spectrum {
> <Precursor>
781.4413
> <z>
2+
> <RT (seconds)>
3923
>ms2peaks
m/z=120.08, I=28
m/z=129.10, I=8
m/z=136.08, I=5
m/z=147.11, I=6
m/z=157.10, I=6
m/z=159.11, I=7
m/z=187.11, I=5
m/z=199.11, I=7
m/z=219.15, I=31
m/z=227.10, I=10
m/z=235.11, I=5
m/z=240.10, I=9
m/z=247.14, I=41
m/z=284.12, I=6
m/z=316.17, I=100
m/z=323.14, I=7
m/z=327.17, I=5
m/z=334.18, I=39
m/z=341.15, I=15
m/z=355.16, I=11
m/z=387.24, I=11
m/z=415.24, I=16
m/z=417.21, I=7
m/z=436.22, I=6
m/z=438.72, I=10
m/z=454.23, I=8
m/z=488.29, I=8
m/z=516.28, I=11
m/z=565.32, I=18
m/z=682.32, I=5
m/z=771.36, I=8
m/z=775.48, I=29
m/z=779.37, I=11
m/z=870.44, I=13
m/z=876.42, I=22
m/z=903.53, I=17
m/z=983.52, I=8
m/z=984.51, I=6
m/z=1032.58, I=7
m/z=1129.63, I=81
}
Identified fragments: 147.11 = y1 +K | 775.48 = y7 | 903.53 = y9 +GA | 1032.58 = y10 +E | 1129.63 = y11 +P | 565.32 = y11(2+) | 247.14 = b2 +VF | 334.18 = b3 +S | 129.10 = y1-18 | 316.17 = b3-18 | 415.24 = b4-18 | 219.15 = a2 | 159.11 = SV-28 internal | 187.11 = SV internal | 199.11 = PE-28 internal | 227.10 = PE internal | 235.11 = FS internal | 284.12 = PEG internal | 355.16 = PEGA internal | 417.21 = APFT internal | 516.28 = PFTAV internal | 120.08 = immonium F
Best candidate: VFSVPEGAPFTAVLK (90%)
Modifications: none
Calculated monoisotopic mass: 1560.8552 Da
Precursor mass error: +8.2 ppm
Bond coverage: 7 of 14
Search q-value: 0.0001
Residues the ladder does not order: V1-F2, G7-A8, P9-L14

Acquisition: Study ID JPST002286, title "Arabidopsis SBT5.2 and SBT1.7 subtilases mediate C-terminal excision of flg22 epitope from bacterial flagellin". The sample: organism: Arabidopsis thaliana; strain: Columbia; material: submerged culture medium; genotype: wild type; medium: B5 liquid medium with 1% sucrose; extract: Lys-C/trypsin digest. Proteins were cut into peptides with trypsin. Tandem mass spectra were obtained on Q Exactive by means of HCD fragmentation.